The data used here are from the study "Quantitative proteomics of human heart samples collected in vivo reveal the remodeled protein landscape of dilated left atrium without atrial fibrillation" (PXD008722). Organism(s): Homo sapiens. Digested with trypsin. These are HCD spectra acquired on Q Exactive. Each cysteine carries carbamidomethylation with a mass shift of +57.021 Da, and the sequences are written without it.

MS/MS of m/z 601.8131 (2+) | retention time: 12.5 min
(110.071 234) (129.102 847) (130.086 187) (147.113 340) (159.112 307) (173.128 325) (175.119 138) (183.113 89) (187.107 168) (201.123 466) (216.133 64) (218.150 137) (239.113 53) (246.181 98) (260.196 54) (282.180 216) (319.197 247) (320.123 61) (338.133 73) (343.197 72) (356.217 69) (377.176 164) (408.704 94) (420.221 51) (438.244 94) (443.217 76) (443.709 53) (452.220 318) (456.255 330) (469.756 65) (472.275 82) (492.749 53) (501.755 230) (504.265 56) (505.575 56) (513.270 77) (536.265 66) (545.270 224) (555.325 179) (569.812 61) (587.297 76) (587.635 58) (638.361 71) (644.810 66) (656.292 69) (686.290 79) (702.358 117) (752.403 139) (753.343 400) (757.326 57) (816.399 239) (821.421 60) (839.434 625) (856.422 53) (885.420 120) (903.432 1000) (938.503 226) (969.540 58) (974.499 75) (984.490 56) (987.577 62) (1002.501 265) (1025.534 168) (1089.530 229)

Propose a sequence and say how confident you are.
LSVSNM(ox)VHTAK
Assignment confidence: high, 99%

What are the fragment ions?
110.071 (imm H), 129.102 (y1-H2O), 130.086 (y1-NH3), 147.113 (y1), 159.112 (SV-CO internal), 173.128 (a2), 183.113 (b2-H2O), 187.107 (SV internal), 201.123 (b2), 218.150 (y2), 239.113 (HT internal), 282.180 (b3-H2O), 319.197 (y3), 408.704 (y7++), 420.221 (y8-CH4SO++), 438.244 (y4-H2O), 443.217 (y8-H2O++), 443.709 (y8-NH3++), 452.220 (y8++), 456.255 (y4), 469.756 (y9-CH4SO++), 492.749 (y9-H2O++), 501.755 (y9++), 513.270 (y10-CH4SO++), 536.265 (y10-H2O++), 545.270 (y10++), 555.325 (y5), 569.812 (prec-CH4SO++), 638.361 (y6-CH4SO), 702.358 (y6), 752.403 (y7-CH4SO), 816.399 (y7), 839.434 (y8-CH4SO), 885.420 (y8-H2O), 903.432 (y8), 938.503 (y9-CH4SO), 984.490 (y9-H2O), 1002.501 (y9), 1025.534 (y10-CH4SO), 1089.530 (y10)

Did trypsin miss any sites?
Count: 0.

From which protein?
Rab3 GTPase-activating protein catalytic subunit (RAB3GAP1, Q15042), residues 378 to 388.

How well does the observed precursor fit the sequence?
-0.7 ppm, based on a calculated m/z of 601.8135.